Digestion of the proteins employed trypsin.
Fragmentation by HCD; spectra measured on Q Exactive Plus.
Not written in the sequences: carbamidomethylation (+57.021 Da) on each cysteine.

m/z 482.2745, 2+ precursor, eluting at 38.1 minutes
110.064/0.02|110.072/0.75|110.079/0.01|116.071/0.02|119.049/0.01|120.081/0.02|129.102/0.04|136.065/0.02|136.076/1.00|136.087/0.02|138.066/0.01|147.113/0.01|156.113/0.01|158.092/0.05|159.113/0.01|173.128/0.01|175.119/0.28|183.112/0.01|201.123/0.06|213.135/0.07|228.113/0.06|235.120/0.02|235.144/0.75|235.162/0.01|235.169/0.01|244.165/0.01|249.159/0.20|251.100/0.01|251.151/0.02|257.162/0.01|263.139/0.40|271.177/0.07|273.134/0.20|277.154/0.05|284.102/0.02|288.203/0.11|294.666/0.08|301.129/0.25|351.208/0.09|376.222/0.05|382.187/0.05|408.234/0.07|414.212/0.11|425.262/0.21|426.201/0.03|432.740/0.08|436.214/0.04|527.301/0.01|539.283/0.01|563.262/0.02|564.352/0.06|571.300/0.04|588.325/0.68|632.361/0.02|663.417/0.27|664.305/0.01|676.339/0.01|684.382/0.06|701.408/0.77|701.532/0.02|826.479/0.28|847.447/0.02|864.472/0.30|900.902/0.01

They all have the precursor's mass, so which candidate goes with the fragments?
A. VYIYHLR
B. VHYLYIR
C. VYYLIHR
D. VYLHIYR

Chosen: A (VYIYHLR).

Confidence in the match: 99%
Ions assigned: 175.119 (y_1), 288.203 (y_2), 425.262 (y_3), 588.325 (y_4), 294.666 (y_4++), 701.408 (y_5), 351.208 (y_5++), 864.472 (y_6), 432.740 (y_6++), 263.139 (b_2), 376.222 (b_3), 539.283 (b_4), 676.339 (b_5), 158.092 (y_1-NH3), 271.177 (y_2-NH3), 408.234 (y_3-NH3), 571.300 (y_4-NH3), 684.382 (y_5-NH3), 847.447 (y_6-NH3), 235.144 (a_2), 249.159 (internal YI-CO), 251.151 (internal HL), 273.134 (internal YH-CO), 277.154 (internal YI), 301.129 (internal YH), 414.212 (internal IYH), 527.301 (internal IYHL), 110.072 (Imm-H), 136.076 (Imm-Y)